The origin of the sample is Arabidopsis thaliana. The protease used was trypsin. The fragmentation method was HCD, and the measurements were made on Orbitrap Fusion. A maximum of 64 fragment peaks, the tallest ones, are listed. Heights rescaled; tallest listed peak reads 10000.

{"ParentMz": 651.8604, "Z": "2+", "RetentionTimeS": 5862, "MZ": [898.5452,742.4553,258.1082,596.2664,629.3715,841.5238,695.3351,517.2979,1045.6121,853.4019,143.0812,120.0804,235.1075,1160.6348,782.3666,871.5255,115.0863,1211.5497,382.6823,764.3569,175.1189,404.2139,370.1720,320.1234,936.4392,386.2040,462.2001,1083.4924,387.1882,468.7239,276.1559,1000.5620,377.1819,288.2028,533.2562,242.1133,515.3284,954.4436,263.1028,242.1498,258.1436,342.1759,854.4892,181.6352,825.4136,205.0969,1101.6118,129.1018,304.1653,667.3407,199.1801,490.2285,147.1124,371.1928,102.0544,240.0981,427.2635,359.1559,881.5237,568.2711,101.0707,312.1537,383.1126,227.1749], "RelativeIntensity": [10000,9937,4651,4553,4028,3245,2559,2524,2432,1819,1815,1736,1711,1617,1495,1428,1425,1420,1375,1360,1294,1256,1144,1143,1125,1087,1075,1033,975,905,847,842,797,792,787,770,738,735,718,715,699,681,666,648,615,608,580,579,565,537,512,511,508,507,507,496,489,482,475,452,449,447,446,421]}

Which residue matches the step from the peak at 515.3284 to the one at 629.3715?
Observed difference: 114.0431. Matching residue: asparagine (N). Residue mass: 114.0429.

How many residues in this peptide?
Peptide length = 12 residues.

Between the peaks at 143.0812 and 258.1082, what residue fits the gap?
Difference 115.0270, in line with aspartate (D) (residue mass 115.0269).

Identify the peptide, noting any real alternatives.
AADFGVINNLIR - near certain

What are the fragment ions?
898.5452 is y8 | 742.4553 is y6 | 258.1082 is b3 | 629.3715 is y5 | 841.5238 is y7 | 1045.6121 is y9 | 143.0812 is b2 | 120.0804 is immonium F | 235.1075 is DF-CO internal | 1160.6348 is y10 | 115.0863 is a2 | 175.1189 is y1 | 320.1234 is DFG internal | 462.2001 is b5 | 288.2028 is y2 | 515.3284 is y4 | 263.1028 is DF internal | 342.1759 is INN internal | 205.0969 is FG internal | 304.1653 is FGV internal | 199.1801 is LI-CO internal | 240.0981 is b3-H2O | 881.5237 is y8-NH3 | 227.1749 is LI internal